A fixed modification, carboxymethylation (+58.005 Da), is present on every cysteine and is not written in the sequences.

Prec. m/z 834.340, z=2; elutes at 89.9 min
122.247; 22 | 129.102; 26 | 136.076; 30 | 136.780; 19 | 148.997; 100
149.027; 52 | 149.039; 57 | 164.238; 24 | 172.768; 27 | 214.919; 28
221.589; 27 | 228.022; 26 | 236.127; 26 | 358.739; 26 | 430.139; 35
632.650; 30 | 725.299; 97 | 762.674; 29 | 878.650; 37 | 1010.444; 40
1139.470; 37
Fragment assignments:
y5	725.299
y8 +EGV	1010.444
y9 +E	1139.470
Imm-Y	136.076
What it could be:
#1 AFYM[Oxidation]EEGVPYCER	90%
Modified residues: oxidation on M4
Chemical formula: C73H102N16O25S2
Backbone bonds with an ion: 3 of 12
Protein match: PDZ and LIM domain protein 7 (PDLIM7, Q9NR12)
Observed mass: 1666.665 Da
Stretches of unproven order: A1-M4, E6-V8, P9-R13

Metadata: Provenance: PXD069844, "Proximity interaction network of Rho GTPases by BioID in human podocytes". Biological source: Homo sapiens. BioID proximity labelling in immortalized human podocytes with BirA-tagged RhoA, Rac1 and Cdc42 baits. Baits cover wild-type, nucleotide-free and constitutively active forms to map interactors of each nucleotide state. Sample details: material: immortalized podocytes, streptavidin pulldown; treatment: BioID bait Rac1; genotype: nucleotide-free mutant. enzyme=trypsin. Instrument = Orbitrap Fusion.